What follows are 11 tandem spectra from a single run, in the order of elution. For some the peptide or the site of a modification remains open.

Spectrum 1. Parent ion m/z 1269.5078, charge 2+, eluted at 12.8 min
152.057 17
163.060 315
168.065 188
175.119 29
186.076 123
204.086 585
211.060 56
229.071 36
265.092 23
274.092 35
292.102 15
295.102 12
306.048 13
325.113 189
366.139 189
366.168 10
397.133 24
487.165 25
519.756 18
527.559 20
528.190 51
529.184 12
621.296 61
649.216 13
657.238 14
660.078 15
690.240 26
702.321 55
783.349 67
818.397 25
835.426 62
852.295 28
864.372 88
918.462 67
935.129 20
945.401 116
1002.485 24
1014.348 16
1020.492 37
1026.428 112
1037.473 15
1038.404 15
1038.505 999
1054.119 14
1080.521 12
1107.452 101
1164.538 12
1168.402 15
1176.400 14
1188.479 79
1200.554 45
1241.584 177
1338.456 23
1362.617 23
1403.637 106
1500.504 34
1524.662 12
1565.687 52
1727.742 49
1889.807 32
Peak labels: none
Proposed peptide: unknown

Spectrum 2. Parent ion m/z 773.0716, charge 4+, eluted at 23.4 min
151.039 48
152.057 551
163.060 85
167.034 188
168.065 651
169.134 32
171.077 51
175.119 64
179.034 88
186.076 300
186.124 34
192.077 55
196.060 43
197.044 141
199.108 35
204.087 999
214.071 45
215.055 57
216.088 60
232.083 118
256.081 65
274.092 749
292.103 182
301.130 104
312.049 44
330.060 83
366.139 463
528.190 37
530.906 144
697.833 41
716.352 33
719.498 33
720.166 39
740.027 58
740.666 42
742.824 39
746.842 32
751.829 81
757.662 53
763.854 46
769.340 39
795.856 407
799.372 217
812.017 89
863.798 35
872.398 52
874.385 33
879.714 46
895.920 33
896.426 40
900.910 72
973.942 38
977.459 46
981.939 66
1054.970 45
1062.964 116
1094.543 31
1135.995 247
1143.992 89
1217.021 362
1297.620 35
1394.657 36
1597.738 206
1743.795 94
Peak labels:
168.065,oxonium HexNAc-2H2O
175.119,y1
186.076,oxonium HexNAc-H2O
204.087,oxonium HexNAc
274.092,oxonium NeuAc-H2O
292.103,oxonium NeuAc
301.130,b2
366.139,oxonium HexHexNAc
528.190,oxonium Hex2HexNAc
697.833,Y0^2
799.372,Y1^2
872.398,Y1+Fuc^2
900.910,Y2^2
973.942,Y2+Fuc^2
981.939,Y3^2
1062.964,Y4^2
1094.543,y9
1143.992,Y5^2
1394.657,Y0
1597.738,Y1
1743.795,Y1+Fuc
Proposed peptide: YHGFLN(+1694.60)TSYHR - 0.90
Modified residues: an N-glycan of composition HexNAc3Hex4Fuc1NeuAc1 on N6
Elemental formula: C129H193N23O64
Cleavages seen: 2 of 10
Order not shown by the fragments: Y1-H2, G3-H10

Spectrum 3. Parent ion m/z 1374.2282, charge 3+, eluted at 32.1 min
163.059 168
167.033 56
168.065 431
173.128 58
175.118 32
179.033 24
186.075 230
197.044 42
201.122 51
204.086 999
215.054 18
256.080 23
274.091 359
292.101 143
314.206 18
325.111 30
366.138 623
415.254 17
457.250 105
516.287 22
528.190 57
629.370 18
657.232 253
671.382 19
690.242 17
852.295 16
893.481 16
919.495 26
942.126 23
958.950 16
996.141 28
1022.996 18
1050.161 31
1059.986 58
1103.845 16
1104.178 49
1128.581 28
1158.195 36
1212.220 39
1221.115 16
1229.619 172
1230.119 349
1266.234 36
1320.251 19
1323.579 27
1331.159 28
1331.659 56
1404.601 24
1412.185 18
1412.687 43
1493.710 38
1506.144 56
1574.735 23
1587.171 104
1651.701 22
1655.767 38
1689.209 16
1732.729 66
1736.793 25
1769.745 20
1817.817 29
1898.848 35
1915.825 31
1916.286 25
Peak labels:
168.065,oxonium HexNAc-2H2O
175.118,y1
186.075,oxonium HexNAc-H2O
204.086,oxonium HexNAc
274.091,oxonium NeuAc-H2O
292.101,oxonium NeuAc
366.138,oxonium HexHexNAc
516.287,y4
528.190,oxonium Hex2HexNAc
629.370,y5
657.232,oxonium HexHexNAcNeuAc
893.481,y7
1059.986,Y1^2
1323.579,Y4^2
1404.601,Y5^2
1655.767,y13-NH3
Proposed peptide: QDQC(+57.02)IYN(+2204.77)TTYLNVQR - 0.90
Modified residues: carbamidomethylation on C4 and an N-glycan of composition HexNAc4Hex5NeuAc2 on N7
Elemental formula: C165H262N30O89S
Cleavages seen: 4 of 14
Order not shown by the fragments: Q1-T8, T9-Y10, N12-Q14

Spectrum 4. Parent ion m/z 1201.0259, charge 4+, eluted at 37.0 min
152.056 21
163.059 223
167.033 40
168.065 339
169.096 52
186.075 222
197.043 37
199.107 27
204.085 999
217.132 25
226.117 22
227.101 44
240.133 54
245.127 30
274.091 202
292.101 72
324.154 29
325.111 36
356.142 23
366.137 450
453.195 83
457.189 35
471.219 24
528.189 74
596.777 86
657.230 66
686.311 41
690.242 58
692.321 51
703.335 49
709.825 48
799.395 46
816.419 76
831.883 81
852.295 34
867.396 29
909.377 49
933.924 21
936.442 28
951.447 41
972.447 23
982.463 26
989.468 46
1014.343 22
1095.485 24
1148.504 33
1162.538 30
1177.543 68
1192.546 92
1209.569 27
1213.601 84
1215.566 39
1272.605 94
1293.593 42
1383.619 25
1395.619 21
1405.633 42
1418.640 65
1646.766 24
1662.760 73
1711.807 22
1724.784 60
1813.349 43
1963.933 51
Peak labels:
168.065,oxonium HexNAc-2H2O
169.096,int PA
186.075,oxonium HexNAc-H2O
199.107,int PT
204.085,oxonium HexNAc
217.132,int PF-CO
227.101,int EP
240.133,int PAA
245.127,int PF
324.154,int EPP
356.142,int EEP
366.137,oxonium HexHexNAc
453.195,int EEPP
457.189,int PTEE
471.219,int PFPE
528.189,oxonium Hex2HexNAc
686.311,b7-NH3
703.335,b7
799.395,b8-NH3
816.419,b8
972.447,y10-NH3
989.468,y10
1215.566,y12
1272.605,b12
1711.807,Y0^2
1724.784,b16
1813.349,Y1^2
1963.933,b19
Proposed peptide: FLDNGGVLPTEEPPEEPAAPFPEPPANSTMGSK carrying about 1378 Da of N-glycan of unsettled composition - 0.90

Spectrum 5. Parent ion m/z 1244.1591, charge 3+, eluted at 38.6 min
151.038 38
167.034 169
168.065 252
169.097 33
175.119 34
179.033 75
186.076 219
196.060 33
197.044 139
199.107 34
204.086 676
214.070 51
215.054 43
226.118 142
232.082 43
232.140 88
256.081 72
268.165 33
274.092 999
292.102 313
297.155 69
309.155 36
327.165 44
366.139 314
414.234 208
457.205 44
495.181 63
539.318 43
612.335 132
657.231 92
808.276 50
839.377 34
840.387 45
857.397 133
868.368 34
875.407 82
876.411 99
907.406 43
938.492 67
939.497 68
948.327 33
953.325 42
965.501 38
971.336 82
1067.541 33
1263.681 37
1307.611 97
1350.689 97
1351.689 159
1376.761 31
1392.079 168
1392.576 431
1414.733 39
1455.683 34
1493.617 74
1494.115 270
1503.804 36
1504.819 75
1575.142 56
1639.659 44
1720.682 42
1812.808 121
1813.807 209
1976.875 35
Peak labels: none
Proposed peptide: not identified

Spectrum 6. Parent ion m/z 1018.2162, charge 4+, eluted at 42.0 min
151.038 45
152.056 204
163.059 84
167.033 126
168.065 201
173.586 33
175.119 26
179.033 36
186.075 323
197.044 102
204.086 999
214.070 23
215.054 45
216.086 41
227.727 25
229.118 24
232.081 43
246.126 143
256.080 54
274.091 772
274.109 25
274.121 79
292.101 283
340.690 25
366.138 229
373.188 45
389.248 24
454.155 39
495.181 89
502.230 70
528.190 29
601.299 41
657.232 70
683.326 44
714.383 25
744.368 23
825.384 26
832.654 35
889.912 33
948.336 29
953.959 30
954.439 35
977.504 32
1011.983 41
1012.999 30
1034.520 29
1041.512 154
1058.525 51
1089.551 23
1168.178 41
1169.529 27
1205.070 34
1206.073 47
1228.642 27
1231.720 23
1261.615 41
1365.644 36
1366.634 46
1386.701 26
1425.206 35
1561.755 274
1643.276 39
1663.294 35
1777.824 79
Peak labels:
168.065,oxonium HexNAc-2H2O
175.119,y1
186.075,oxonium HexNAc-H2O
204.086,oxonium HexNAc
229.118,int VE
246.126,a2
274.091,oxonium NeuAc-H2O
274.121,b2
292.101,oxonium NeuAc
366.138,oxonium HexHexNAc
373.188,b3
389.248,y3
502.230,b4
601.299,b5
657.232,oxonium HexHexNAcNeuAc
683.326,y11^2
714.383,b6
825.384,y6
954.439,y7
977.504,b18^2
1041.512,Y0^3
1169.529,y9
1205.070,y21^2
1261.615,y22^2
1365.644,y11
1425.206,y25^2
1561.755,Y0^2
1663.294,Y1^2
1777.824,y15
Proposed peptide: C(+57.02)IVEVISDTLSKPSPMPVSQEC(+57.02)FETLR with O-linked sugar of composition HexNAc1Hex1NeuAc2 (+947.323 Da) (unlocalised) - 0.90

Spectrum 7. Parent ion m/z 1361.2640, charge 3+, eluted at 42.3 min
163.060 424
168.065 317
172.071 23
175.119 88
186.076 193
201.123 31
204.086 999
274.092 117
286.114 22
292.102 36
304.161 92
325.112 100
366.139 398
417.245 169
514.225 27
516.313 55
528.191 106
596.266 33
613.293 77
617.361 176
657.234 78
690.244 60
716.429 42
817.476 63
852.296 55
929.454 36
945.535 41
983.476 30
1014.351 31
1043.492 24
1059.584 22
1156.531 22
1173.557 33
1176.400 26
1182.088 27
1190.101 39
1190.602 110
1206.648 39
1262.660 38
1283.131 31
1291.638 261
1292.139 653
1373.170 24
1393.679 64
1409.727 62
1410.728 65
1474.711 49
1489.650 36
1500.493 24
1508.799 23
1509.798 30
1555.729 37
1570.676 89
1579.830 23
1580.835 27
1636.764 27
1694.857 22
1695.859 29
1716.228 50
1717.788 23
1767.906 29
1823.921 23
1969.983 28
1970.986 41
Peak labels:
168.065,oxonium HexNAc-2H2O
172.071,int NG
175.119,y1
186.076,oxonium HexNAc-H2O
201.123,a2
204.086,oxonium HexNAc
286.114,int NGN
304.161,y2
366.139,oxonium HexHexNAc
417.245,y3
514.225,b5
516.313,y4
528.191,oxonium Hex2HexNAc
596.266,b6-NH3
613.293,b6
617.361,y5
716.429,y6
817.476,y7
945.535,y8
1059.584,y9
1156.531,b11-NH3
1173.557,b11
1190.101,Y0^2
1206.648,y10
1291.638,Y1^2
1292.139,Y1^2 iso1
Proposed peptide: DLNGNVFQDAVFNQTVTVIER, glycosylated (about 1703 Da of glycan, composition uncertain) - 0.90

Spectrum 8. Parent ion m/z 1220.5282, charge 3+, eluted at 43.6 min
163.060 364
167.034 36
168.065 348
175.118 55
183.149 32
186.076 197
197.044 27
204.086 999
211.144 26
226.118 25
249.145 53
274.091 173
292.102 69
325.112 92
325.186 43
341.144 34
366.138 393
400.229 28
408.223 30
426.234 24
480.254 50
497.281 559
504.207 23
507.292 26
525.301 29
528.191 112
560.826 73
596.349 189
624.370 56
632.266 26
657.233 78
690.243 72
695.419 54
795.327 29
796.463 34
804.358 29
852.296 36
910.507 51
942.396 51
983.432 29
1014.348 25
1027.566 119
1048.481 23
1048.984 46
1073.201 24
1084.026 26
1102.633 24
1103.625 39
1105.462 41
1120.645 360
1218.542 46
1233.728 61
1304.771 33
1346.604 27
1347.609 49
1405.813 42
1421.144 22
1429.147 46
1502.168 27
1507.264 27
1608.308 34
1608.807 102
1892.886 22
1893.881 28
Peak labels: none
Proposed peptide: unknown

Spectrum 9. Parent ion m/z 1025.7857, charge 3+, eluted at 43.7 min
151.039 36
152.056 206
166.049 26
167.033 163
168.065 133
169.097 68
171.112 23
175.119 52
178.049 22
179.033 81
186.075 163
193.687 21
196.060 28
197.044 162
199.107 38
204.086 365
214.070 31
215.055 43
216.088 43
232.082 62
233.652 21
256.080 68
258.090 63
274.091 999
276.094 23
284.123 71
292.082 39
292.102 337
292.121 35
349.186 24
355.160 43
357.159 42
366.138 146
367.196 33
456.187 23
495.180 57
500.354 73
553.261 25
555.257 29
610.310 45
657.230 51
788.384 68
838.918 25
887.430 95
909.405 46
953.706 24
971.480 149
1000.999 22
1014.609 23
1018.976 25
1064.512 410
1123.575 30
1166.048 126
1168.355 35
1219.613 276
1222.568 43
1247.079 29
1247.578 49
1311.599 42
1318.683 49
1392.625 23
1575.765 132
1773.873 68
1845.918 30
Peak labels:
168.065,oxonium HexNAc-2H2O
169.097,int AP
171.112,int PT-CO
175.119,y1
186.075,oxonium HexNAc-H2O
199.107,int PT
204.086,oxonium HexNAc
258.090,int PC(+57.02)
274.091,oxonium NeuAc-H2O
284.123,b3
292.102,oxonium NeuAc
355.160,b4
357.159,int PC(+57.02)V
366.138,oxonium HexHexNAc
367.196,int PAPT
456.187,int PTPC(+57.02)
500.354,y4
553.261,b6
555.257,int PTPC(+57.02)V
610.310,y10^2
657.230,oxonium HexHexNAcNeuAc
788.384,y13^2
838.918,y14^2
887.430,y15^2
909.405,b9
971.480,y17^2
1064.512,Y0^2
1166.048,Y1^2
1219.613,y10
1318.683,y11
1575.765,y13
1773.873,y15
Proposed peptide: DAPAPT(+947.32)PC(+57.02)VPAEC(+57.02)FDLLVR - 0.90
Modified residues: O-linked sugar of composition HexNAc1Hex1NeuAc2 on T6, carbamidomethylation on C8 and carbamidomethylation on C13
Elemental formula: C129H203N27O55S2
Cleavages seen: 9 of 18
Order not shown by the fragments: D1-A2, P7-C8, P10-D15, L16-V18

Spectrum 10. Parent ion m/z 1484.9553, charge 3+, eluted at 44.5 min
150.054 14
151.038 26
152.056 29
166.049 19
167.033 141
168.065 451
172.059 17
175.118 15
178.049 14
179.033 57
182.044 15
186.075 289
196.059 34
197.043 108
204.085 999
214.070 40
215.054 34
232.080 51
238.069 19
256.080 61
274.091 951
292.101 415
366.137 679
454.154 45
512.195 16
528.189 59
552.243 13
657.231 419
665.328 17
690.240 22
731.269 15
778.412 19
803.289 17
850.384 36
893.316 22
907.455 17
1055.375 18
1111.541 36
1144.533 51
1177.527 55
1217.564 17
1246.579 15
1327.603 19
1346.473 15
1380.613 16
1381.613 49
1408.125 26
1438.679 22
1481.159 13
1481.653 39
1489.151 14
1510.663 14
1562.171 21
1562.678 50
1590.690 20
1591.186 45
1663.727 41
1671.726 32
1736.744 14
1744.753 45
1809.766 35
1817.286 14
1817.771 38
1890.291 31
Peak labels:
168.065,oxonium HexNAc-2H2O
175.118,y1
186.075,oxonium HexNAc-H2O
204.085,oxonium HexNAc
274.091,oxonium NeuAc-H2O
292.101,oxonium NeuAc
366.137,oxonium HexHexNAc
512.195,oxonium HexHexNAcFuc
528.189,oxonium Hex2HexNAc
657.231,oxonium HexHexNAcNeuAc
665.328,b6
778.412,b7
907.455,b8
1111.541,b10
1144.533,Y1^2
1217.564,Y1+Fuc^2
1408.125,Y4^2
1438.679,b13
1489.151,Y5^2
Proposed peptide: LDAFFALEGFPTEPNSSSR carrying about 2368 Da of N-glycan of unsettled composition - 0.90

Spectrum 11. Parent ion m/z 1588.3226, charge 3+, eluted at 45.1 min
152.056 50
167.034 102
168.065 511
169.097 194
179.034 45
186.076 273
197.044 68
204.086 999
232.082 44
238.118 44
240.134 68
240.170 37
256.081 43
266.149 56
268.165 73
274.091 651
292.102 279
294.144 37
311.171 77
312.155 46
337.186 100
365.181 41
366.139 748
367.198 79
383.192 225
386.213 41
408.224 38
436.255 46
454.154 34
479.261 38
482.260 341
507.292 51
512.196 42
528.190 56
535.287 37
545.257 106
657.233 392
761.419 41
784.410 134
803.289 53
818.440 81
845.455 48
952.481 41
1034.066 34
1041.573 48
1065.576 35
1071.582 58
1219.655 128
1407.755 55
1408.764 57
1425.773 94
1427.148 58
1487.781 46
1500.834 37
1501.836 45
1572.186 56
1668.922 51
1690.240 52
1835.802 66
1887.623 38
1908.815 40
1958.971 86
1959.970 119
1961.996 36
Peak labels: none
Proposed peptide: none found

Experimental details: The peptides come from proteins digested with trypsin. MS2 fragmentation method: HCD.